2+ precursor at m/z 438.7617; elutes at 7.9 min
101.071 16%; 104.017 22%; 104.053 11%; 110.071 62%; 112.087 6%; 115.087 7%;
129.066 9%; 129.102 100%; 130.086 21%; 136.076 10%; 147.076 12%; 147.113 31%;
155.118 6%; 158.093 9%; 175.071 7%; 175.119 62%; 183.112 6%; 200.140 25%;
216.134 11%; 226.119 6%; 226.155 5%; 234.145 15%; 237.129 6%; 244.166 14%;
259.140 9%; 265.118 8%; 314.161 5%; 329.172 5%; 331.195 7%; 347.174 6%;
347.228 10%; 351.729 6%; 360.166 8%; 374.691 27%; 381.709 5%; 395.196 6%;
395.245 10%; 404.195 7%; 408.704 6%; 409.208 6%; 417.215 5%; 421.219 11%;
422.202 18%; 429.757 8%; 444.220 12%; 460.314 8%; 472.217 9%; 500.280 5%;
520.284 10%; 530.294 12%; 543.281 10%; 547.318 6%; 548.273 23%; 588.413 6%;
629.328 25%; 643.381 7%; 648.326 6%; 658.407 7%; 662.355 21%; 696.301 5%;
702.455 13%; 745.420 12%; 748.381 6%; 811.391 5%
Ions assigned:
147.113  y1
234.145  y2
347.228  y3
460.314  y4
588.413  y5
702.455  y6
351.729  y6++
395.245  y7++
175.071  b2
417.215  b4
530.294  b5
643.381  b6
129.102  y1-H2O
130.086  y1-NH3
216.134  y2-H2O
147.076  a2
429.757  precursor-H2O++
Proposed peptides: {"SSNKILSK": "99%"}
Elemental formula: C37H69N11O13
Calculated mass: 875.5076 Da
Precursor mass error: +1.4 ppm
Matched intensity: 33%
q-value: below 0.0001
From protein: Type II site-specific deoxyribonuclease (Amuc_1564, B2ULJ8)
Location: 70-77
Organism: Akkermansia muciniphila
Order not fixed by the main ion series: none

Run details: Organism(s): Akkermansia muciniphila ATCC BAA-835. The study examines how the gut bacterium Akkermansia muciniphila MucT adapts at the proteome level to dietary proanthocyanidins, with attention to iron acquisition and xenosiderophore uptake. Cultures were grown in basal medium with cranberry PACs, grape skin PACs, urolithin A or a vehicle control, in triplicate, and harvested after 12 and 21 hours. Sample details: strain: MucT (ATCC BAA-835); material: cells; medium: basal medium; treatment: vehicle control; time: 21 h. Enzyme: trypsin. The peptide ions were fragmented by HCD; the mass spectrometer was Orbitrap Exploris 480.